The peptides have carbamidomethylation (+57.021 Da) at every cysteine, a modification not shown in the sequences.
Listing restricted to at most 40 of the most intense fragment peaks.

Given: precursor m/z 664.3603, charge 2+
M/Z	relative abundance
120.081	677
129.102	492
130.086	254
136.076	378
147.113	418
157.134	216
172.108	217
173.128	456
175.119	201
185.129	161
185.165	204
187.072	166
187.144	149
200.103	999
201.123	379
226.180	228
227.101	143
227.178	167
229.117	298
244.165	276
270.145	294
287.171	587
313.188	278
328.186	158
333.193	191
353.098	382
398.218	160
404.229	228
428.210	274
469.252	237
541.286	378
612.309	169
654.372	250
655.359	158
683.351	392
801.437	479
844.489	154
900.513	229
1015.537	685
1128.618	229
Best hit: (carb)-GVIDVFLHAWK (99%)
Modified residues: carbamylation on the N-terminus | Mass error: -1.8 ppm | Backbone bonds with an ion: 9 of 10 | Organism: Homo sapiens | Neutral mass: 1326.706 Da
Fragment matches: 120.081 immonium F, 129.102 y1-H2O, 130.086 y1-NH3, 147.113 y1, 172.108 a2, 200.103 b2, 201.123 int(ID-CO), 229.117 int(ID), 313.188 b3, 328.186 int(VID), 333.193 y2, 398.218 int(FLH), 404.229 y3, 428.210 b4, 469.252 int(FLHA), 541.286 y4, 654.372 y5, 655.359 parent-H2O 2+, 801.437 y6, 900.513 y7, 1015.537 y8, 1128.618 y9

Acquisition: The sample was obtained from Homo sapiens. Conditions of this sample: run type: fraction series; strain: HEK293; material: cells; dose: 250 µg peptide; fraction: 04. Digestion protease: trypsin. Which fragmentation method? HCD.